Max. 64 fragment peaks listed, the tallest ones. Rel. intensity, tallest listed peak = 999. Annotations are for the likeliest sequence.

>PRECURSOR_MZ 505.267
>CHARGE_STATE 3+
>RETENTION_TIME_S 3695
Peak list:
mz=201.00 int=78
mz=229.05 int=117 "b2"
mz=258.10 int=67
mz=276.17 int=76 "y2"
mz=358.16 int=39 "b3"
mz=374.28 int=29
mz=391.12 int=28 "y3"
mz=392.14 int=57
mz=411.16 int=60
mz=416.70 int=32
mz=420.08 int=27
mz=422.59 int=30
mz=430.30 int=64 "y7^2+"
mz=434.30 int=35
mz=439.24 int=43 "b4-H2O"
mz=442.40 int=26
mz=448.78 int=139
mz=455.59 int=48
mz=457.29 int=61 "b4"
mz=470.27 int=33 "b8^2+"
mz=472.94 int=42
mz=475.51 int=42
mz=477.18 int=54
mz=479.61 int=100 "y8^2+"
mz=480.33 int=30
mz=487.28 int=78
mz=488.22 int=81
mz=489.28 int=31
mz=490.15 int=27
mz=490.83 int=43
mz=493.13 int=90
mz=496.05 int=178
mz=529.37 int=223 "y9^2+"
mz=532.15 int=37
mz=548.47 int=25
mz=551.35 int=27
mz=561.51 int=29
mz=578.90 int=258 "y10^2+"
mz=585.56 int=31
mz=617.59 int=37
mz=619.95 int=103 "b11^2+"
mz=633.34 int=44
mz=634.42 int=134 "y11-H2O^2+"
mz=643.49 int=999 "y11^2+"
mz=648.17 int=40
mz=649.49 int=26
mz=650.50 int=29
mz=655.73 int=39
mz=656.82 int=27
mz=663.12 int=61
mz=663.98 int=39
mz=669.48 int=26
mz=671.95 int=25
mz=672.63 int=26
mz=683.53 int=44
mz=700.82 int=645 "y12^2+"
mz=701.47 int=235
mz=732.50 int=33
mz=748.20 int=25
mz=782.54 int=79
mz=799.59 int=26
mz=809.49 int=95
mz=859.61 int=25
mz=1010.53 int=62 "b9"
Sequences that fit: {"IDEVVVFHALDEK": "99%"}
Mods: none
Theoretical neutral mass: 1512.7824 Da
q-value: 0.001
Precursor neutral mass: 1512.779 Da
Order taken from the database: F7-H8, E12-K13

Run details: Recorded for this sample: organism: groundwater microbial community; material: filtered groundwater biomass; setting: high-CO2 cold-water geyser groundwater; extract: SDS protein extract, in-gel tryptic digest. Digestion of the proteins employed trypsin. Instrument: LTQ Orbitrap Elite; fragmentation: CID. Fragment tolerance: 0.5 m/z.